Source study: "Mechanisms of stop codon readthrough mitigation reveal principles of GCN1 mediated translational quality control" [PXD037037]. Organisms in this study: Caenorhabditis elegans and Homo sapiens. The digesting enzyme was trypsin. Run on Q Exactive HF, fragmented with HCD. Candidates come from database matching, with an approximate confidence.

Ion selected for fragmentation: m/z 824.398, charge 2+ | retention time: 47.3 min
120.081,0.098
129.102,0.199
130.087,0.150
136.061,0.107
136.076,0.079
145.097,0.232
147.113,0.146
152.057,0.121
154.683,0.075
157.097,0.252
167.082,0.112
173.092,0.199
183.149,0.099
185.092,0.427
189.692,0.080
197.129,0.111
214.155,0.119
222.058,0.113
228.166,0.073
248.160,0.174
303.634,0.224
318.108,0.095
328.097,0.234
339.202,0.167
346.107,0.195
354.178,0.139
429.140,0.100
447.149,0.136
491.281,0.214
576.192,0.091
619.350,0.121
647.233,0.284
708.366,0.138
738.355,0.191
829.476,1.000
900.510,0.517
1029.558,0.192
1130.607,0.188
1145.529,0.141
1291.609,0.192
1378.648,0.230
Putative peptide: no confident match
Neutral mass: 1646.781 Da